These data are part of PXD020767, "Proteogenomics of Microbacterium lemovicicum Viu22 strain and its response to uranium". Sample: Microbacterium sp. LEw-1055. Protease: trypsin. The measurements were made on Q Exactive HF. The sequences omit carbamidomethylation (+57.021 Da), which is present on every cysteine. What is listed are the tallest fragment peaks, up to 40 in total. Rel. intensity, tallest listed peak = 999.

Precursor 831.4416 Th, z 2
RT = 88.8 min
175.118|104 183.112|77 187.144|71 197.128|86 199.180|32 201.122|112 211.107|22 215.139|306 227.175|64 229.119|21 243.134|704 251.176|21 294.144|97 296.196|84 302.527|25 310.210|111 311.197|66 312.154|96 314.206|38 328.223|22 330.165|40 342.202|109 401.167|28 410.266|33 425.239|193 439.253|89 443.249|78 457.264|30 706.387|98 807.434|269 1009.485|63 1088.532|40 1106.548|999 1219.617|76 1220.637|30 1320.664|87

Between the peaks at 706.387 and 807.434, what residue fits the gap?
The residue matching the gap of 101.047 is threonine (T), residue mass 101.048.

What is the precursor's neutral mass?
1660.869 Da; that is (m/z − 1.00728) times 2.

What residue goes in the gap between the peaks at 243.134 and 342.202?
For a gap of 99.068, the match is valine (V), with residue mass 99.068.

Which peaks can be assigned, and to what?
175.118 is y1 +R, 706.387 is y6, 807.434 is y7 +T, 1009.485 is y9 +SD, 1106.548 is y10 +P, 1219.617 is y11 +L, 1320.664 is y12 +T, 243.134 is b2 +LE, 342.202 is b3 +V, 443.249 is b4 +T, 1088.532 is y10-H2O, 425.239 is b4-H2O, 215.139 is a2, 314.206 is a3, 183.112 is VT-H2O internal, 201.122 is VT internal, 211.107 is EV-H2O internal, 229.119 is EV internal, 312.154 is EVT-H2O internal, 330.165 is EVT internal, 401.167 is PSDT internal

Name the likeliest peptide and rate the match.
1. LEVTLPSDTPFTSVR: near certain

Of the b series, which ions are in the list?
b2, b3 and b4.

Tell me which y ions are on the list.
y1, y6, y7, y9, y10, y11 and y12.